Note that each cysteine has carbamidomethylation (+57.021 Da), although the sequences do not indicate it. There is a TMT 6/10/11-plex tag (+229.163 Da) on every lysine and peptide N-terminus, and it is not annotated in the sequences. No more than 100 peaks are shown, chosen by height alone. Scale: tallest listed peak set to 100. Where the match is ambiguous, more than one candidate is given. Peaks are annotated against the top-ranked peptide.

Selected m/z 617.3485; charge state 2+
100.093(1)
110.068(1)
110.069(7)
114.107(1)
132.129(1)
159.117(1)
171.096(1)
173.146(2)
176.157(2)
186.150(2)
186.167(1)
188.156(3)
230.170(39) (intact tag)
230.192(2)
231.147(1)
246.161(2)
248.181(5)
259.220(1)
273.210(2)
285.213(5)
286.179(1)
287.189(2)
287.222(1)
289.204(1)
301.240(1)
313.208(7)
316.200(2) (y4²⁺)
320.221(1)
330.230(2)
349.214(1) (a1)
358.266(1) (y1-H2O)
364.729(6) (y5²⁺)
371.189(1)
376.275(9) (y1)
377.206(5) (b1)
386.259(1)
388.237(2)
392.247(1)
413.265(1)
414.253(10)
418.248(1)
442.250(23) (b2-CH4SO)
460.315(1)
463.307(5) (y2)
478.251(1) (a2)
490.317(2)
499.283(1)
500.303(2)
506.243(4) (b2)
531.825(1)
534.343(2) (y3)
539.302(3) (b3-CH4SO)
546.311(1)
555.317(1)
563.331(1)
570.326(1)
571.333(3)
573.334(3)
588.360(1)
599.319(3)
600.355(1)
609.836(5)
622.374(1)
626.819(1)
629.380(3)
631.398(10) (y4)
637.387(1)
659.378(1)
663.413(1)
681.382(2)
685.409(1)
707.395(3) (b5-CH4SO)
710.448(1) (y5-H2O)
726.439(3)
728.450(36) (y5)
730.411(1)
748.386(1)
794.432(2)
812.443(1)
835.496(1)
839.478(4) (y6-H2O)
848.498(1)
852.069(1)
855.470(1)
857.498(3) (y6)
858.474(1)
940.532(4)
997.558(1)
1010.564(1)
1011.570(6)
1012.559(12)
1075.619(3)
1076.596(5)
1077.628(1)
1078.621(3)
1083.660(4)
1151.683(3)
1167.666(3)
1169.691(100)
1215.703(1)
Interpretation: M(+15.99)EPPASK, very high, 99%
Error: -1.3 ppm
Cleavages seen: 6 of 6
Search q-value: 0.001
Protein: Septin-9 (SEPTIN9, Q9UHD8)
Protein positions: 165-171
Species: Homo sapiens

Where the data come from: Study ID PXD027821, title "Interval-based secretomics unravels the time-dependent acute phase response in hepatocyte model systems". The sample analysed here came from Homo sapiens. Recorded for this sample: material: secretome (cell culture supernatant). Digestion enzyme: trypsin. Tandem mass spectra were obtained on Q Exactive.